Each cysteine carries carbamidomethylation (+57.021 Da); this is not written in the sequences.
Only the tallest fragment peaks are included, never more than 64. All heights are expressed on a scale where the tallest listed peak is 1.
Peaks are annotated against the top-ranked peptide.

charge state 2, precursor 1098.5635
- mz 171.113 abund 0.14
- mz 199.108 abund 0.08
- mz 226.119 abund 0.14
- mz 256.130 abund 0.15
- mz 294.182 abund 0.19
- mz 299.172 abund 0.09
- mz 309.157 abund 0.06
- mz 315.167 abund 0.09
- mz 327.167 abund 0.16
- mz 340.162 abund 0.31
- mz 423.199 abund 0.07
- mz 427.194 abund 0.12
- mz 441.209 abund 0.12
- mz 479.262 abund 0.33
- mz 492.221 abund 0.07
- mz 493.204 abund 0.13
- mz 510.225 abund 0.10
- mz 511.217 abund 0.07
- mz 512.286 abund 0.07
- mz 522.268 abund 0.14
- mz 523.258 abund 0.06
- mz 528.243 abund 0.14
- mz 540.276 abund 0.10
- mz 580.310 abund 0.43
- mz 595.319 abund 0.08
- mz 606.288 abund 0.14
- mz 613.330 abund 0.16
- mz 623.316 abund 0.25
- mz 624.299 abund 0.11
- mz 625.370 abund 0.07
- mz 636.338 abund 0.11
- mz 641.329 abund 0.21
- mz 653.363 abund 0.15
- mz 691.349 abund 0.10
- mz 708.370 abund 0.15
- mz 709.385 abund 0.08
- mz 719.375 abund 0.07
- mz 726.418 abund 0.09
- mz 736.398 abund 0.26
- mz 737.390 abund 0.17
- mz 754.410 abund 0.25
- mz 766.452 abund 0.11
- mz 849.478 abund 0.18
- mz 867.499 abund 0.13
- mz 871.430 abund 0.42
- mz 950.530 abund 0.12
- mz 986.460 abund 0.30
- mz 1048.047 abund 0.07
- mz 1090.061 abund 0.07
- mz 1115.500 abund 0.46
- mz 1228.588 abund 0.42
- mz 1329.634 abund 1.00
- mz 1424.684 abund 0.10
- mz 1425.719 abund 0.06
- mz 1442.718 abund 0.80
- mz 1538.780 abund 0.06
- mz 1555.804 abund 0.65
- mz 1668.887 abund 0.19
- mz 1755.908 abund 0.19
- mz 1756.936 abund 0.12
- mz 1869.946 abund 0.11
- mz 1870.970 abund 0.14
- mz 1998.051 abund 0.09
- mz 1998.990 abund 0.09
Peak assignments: y2 (294.182), y4 (479.262), y5 (580.310), y6 (708.370), y7 (871.430), y8 (986.460), y9 (1115.500), y10 (1228.588), y11 (1329.634), y12 (1442.718), y13 (1555.804), y14 (1668.887), y15 (1755.908), y16 (1869.946), y19++ (1048.047), b2 (199.108), b3 (256.130), b4 (327.167), b5 (441.209), b6 (528.243), b7 (641.329), b8 (754.410), b9 (867.499), y6-NH3 (691.349), y10-NH3++ (606.288), y13-NH3 (1538.780), b4-H2O (309.157), b5-H2O (423.199), b6-NH3 (511.217), b7-H2O (623.316), b7-NH3 (624.299), b8-H2O (736.398), b8-NH3 (737.390), b9-H2O (849.478), b10-H2O (950.530), a2 (171.113), a4 (299.172), a7 (613.330), a8 (726.418), parent-NH3++ (1090.061), int. PGA (226.119), int. NSL (315.167), int. PGAN (340.162), int. PGANS (427.194), int. PGANSL (540.276)
Peptide: TPGANSLLLTIEDYQTGQFK
Confidence: 0.99
Mods: none
Calculated mass: 2195.1110 Da
Precursor error: +0.7 ppm
Source protein: Lipoprotein (B9G79_11555, A0A1Z3N9P6)

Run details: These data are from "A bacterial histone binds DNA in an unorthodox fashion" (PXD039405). Conditions of this sample: organism: Bdellovibrio bacteriovorus; material: cells; extract: whole cell extract; method: Q Exactive, HCD, 120 min gradient. The proteins were cleaved with trypsin. MS2 fragmentation method: HCD.